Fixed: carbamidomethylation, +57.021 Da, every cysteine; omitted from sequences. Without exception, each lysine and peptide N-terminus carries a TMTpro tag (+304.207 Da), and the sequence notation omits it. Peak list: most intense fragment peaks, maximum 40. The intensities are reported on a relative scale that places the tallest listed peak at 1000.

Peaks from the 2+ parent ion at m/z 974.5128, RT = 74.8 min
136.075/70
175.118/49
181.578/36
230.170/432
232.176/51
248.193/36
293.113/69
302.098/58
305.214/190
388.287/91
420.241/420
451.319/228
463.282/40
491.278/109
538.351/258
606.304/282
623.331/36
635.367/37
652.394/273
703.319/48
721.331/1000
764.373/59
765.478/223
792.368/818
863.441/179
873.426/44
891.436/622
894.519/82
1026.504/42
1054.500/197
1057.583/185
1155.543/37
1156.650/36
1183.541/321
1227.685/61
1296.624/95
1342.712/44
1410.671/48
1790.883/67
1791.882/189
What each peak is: 136.075: imm. Y; 293.113: int(YE); 302.098: int(ADD); 305.214: whole tag; 420.241: b(1)+; 451.319: y(1)+; 463.282: a(2)+; 491.278: b(2)+; 538.351: y(2)+; 606.304: b(3)+; 635.367: y(3)-NH3+; 652.394: y(3)+; 703.319: b(4)-H2O+; 721.331: b(4)+; 764.373: a(5)+; 765.478: y(4)+; 792.368: b(5)+; 863.441: a(6)+; 873.426: b(6)-H2O+; 891.436: b(6)+; 894.519: y(5)+; 1026.504: a(7)+; 1054.500: b(7)+; 1057.583: y(6)+; 1155.543: a(8)+; 1156.650: y(7)+; 1183.541: b(8)+; 1227.685: y(8)+; 1296.624: b(9)+; 1342.712: y(9)+; 1410.671: b(10)+
Rank 1: DADDAVYELNSK
Est. probability: 99%
PTMs: only the fixed ones; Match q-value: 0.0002; Protein: Serine/arginine-rich splicing factor 6 (Srsf6, Q3TWW8); Precursor neutral mass: 1947.011 Da

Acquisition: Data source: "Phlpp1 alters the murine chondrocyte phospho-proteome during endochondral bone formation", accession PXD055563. The sample was prepared from Mus musculus. Sample conditions: material: chondrocytes; extract: total protein (unenriched); fraction: 02. Digested with trypsin. Spectrometer: Orbitrap Fusion Lumos.